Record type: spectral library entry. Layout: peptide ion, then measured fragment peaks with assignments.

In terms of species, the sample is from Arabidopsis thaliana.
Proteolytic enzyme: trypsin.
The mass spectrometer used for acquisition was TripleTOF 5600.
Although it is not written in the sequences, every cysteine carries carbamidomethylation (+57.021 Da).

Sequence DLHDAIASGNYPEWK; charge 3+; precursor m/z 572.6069
110.072 37 H immonium
120.081 55
136.077 22 Y immonium
147.112 8 y1
159.091 18 W immonium
181.098 9
217.097 13
227.102 17 PE internal
235.110 13
250.119 9
253.094 33 HD internal
263.101 13
288.171 10
304.162 10
324.132 10
333.193 53 y2
348.165 8 b3-H2O
366.175 26 b3
413.184 16 PEW internal
437.215 10 LHDA internal
444.224 10 y3-H2O
481.205 47 b4
524.244 9 a5
545.332 11
546.013 18
546.261 22
552.241 74 b5
559.285 100 y4
637.325 9 a6
665.323 53 b6
678.656 9
722.348 30 y5
736.357 38 b7
836.391 16 y6
876.387 13 y7-NH3
893.411 23 y7
963.420 9 y8-NH3
980.447 21 y8
994.461 16 b10
1918.917 12
Assignment confidence: 0.99